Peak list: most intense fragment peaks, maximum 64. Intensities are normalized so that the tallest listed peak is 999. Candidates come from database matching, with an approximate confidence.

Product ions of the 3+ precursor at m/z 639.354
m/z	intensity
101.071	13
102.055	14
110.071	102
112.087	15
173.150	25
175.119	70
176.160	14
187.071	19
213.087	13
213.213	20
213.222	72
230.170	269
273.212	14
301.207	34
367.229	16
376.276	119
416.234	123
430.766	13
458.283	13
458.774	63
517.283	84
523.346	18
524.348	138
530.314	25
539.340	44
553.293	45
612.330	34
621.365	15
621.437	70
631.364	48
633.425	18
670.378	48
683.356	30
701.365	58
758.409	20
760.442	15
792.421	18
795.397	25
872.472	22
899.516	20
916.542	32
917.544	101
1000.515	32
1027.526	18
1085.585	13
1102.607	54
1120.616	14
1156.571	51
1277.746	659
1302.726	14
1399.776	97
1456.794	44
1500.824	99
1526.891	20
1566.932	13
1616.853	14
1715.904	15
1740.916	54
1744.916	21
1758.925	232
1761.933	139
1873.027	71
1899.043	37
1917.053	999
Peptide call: (tmt)-ADTPSLGEGPEK(tmt)TR (prob. 99%)
Mods: a TMT 6/10/11-plex tag on the N-terminus and a TMT 6/10/11-plex tag on K12; Elemental formula: C76[13C]8H140N20[15N]2O28; Explained intensity: 25%; Backbone bonds with an ion: 9 of 13
Annotation:
- cleaved tag, 230.170
- b2, 416.234
- y12, 1500.824
- y11, 1399.776
- b3, 517.283
- y1, 175.119
- y6^2+, 458.774
- b5, 701.365
- y8, 1102.607
- b1, 301.207
- b8, 1000.515
- y6, 916.542
- b5-18, 683.356
- y6-17, 899.516
- y3, 633.425
- imm(R-17), 112.087
- y10, 1302.726
- a1, 273.212
- imm(E), 102.055
- y8-17, 1085.585

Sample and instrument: This sample is of Homo sapiens origin. Conditions of this sample: material: esophageal biopsy; multiplexed: Barrett's esophagus, paired adjacent normal and non-Barrett's control biopsies. The digest was prepared with trypsin. Instrument for these spectra: Q Exactive HF-X. Where isotope peaks gave a fragment's charge, it was converted to its singly charged m/z.